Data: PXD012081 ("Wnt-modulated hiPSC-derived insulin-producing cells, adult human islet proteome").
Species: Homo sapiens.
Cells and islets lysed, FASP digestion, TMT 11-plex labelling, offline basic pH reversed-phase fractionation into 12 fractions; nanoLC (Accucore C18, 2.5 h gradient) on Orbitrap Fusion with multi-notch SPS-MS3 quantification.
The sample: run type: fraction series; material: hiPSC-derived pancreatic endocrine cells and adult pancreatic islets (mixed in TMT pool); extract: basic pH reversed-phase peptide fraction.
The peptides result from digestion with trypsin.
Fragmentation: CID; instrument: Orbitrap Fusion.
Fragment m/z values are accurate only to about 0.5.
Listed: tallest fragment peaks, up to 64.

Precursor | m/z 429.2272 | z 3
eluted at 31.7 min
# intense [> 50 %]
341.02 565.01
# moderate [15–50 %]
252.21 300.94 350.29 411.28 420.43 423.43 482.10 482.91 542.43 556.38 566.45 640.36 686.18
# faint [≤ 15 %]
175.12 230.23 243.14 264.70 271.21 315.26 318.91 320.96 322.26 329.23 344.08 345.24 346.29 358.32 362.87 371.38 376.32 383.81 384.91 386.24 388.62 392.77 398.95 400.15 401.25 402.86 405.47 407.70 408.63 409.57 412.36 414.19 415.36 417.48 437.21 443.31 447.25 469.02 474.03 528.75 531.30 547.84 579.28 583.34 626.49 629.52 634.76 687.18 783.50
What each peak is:
y1 +R 175.12
y2 +F 322.26
y3 +C[Carbamidomethyl] 482.10
y4^2 +F 315.26
y5 +G 686.18
y6^2 +D 401.25
b5^2 402.86
b6^2 +C[Carbamidomethyl] 482.91
b7^2 +F 556.38
b3-NH3 583.34
b3^2 or a1 300.94
b1 or b4^2 329.23
precursor-H2O^3 423.43
y5 isotope 687.18
Shortlist:
- [TMT6plex]-VRDGFC[Carbamidomethyl]FR (99%)
Molecular formula: C54[13C]4H89N16[15N]O14S
Monoisotopic mass: 1284.6600 Da
Precursor mass error: -0.2 ppm
Explained intensity: 29%
Bonds covered: 6 of 7
From protein: ATP-dependent RNA helicase DHX29 (DHX29, Q7Z478)
Order not shown by the fragments: V1-R2